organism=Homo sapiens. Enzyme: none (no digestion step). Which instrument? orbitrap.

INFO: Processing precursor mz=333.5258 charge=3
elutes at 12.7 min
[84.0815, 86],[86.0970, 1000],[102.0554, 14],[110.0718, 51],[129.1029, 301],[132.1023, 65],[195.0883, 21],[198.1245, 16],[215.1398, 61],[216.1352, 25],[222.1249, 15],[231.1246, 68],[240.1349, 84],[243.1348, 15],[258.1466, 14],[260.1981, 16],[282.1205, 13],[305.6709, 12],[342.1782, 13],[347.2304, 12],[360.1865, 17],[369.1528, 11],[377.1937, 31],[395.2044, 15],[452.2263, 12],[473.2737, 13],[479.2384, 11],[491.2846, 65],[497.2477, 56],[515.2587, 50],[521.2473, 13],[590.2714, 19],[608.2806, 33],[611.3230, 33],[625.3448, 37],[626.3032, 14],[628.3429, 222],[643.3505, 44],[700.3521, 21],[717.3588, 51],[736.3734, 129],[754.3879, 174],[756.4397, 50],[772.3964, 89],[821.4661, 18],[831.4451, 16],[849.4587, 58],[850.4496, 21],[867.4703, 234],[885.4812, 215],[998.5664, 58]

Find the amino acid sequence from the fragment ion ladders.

A neutral mass of 997.556 Da follows from the precursor at m/z 333.5258 with charge 3+.

The y ions, taken from the C-terminus, build up from water plus a proton (19.018):
y1 132.1023: +113.0845 = L/I
y2 260.1981: +128.0958 = K
y3 347.2304: +87.0323 = S
y5 491.2846: +144.0542 = a gap that could be G + S
y6 628.3429: +137.0583 = H
y7 756.4397: +128.0968 = K
y8 885.4812: +129.0415 = E
What is left from the last y ion to MH+: 113.08 = L/I

The b series goes from the N-terminus, and its starting value is a proton (1.007):
b2 243.1348: +242.1275 = a gap that could be E + L/I, or K + N
b(n) 867.4703: +624.3355 = an open gap
Remaining mass between the last b ion and MH+ - H2O: 113.08 = L/I

Reading, N- to C-terminus: LEKH[144.0542]SKL (unresolved stretches are given as masses). L stands for leucine or isoleucine, which have the same mass.

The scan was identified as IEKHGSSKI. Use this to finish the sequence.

- GS: calculated 144.053, observed 144.0542
Total: 997.556 Da calculated, 997.556 Da from the precursor.

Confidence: 99%
Peak identities: 84.0815 imm. K-NH3, 86.0970 imm. L/I, 102.0554 imm. E, 110.0718 imm. H, 132.1023 y1, 195.0883 int HG, 198.1245 int SK-H2O, 215.1398 a2, 216.1352 int SK, 240.1349 int EK-H2O, 243.1348 b2, 258.1466 int EK, 260.1981 y2, 282.1205 int HGS, 305.6709 y6-H2O^2, 347.2304 y3, 360.1865 int GSSK, 369.1528 int HGSS, 377.1937 int EKH-H2O, 395.2044 int EKH, 452.2263 int EKHG, 473.2737 y5-H2O, 491.2846 y5, 611.3230 y6-NH3, 628.3429 y6, 756.4397 y7, 849.4587 b8-H2O, 850.4496 b8-NH3, 867.4703 b8, 885.4812 y8, 998.5664 precursor